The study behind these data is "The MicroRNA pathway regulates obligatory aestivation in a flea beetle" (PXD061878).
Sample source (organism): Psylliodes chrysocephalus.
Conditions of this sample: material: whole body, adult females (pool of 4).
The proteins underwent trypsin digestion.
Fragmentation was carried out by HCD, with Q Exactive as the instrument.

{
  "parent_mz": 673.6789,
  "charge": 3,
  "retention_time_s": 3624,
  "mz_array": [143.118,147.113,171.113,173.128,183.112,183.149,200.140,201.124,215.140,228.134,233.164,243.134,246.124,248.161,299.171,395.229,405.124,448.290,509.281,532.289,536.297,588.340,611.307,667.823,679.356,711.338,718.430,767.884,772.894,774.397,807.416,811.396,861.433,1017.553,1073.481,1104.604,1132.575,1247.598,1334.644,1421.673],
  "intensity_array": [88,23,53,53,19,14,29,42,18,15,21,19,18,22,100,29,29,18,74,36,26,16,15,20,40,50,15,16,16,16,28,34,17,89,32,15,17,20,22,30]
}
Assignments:
a2 143.118
y1 147.113
b2 171.113
internal SL-CO 173.128
internal SL-H2O 183.112
internal QV-CO 200.140
internal SL 201.124
internal QV 228.134
y2 248.161
b3 299.171
y3 395.229
internal SSDD 405.124
y8++ 509.281
y4 532.289
y11++ 667.823
y5 679.356
y12++ 711.338
y13++ 767.884
y6 807.416
y14++ 811.396
y8 1017.553
y9 1132.575
y10 1247.598
y11 1334.644
y12 1421.673
Best candidate: GLQVSLSSDDPLQFHFTK
Conf.: near certain
Modified residues: none
Chemical formula: C91H139N23O29
Monoisotopic mass: 2018.0109 Da
Error: +2.0 ppm
Share of listed intensity explained: 78%
Backbone bonds with an ion: 15 of 17
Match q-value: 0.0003
Source protein: AMP deaminase (PSYICH_LOCUS11992, A0A9P0D8Z4)
Protein positions: 631-648